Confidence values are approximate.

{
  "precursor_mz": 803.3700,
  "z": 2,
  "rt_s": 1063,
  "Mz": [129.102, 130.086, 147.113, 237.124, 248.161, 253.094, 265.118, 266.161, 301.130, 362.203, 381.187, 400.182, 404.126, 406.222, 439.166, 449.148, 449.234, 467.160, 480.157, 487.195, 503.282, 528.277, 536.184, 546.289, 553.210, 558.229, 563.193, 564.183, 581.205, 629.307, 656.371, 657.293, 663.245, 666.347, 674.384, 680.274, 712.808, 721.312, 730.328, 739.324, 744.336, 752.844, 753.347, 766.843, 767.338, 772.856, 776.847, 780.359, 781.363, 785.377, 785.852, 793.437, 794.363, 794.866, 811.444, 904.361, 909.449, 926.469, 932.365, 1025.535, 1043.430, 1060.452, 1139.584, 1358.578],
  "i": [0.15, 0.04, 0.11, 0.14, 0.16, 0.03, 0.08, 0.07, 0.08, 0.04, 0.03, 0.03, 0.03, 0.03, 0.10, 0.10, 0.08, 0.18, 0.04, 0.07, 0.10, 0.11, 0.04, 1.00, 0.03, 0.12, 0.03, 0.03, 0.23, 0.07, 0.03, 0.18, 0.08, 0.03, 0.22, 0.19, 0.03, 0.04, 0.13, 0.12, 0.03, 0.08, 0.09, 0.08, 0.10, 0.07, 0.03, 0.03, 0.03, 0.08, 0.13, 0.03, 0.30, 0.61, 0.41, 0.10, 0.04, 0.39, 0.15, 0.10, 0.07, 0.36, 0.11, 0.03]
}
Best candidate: (ac)-YTC(cam)NVDHKPSNTK, firm
Modifications: acetylation on the N-terminus and carbamidomethylation on C3
Precursor mass error: +0.1 ppm
Share of listed intensity explained: 76%
Backbone bonds with an ion: 10 of 12
Observed mass: 1604.725 Da
Stretches of unproven order: Y1-C3
Fragment assignments: 546.29: y_5+; 794.87: precursor-NH3++; 811.44: y_7+; 926.47: y_8+; 1060.45: b_8+; 794.36: precursor-H2O++; 581.21: b_4+; 674.38: y_6+; 680.27: b_5+; 467.16: b_3+; 248.16: y_2+; 129.10: y_1-H2O+; 932.37: b_7+; 730.33: b_12++; 1139.58: y_10+; 147.11: y_1+; 528.28: y_5-H2O+; 1025.54: y_9+; 449.15: b_3-H2O+; 439.17: a_3+; 904.36: a_7+; 663.25: b_5-NH3+; 449.23: y_4+; 1043.43: b_8-NH3+; 266.16: HK internal; 362.20: y_3+; 721.31: b_12-H2O++; 130.09: y_1-NH3+; 909.45: y_8-NH3+; 563.19: b_4-H2O+; 1358.58: b_11+; 381.19: DHK internal; 400.18: PSNT internal; 656.37: y_6-H2O+; 553.21: a_4+; 406.22: y_7++; 253.09: DH internal; 793.44: y_7-H2O+; 564.18: b_4-NH3+

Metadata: Sample from Homo sapiens. The sample: material: serum antibodies; extract: desmoglein affinity-purified (bound) fraction; method: LC-MS/MS, Q Exactive Plus. The peptide ions were fragmented by HCD.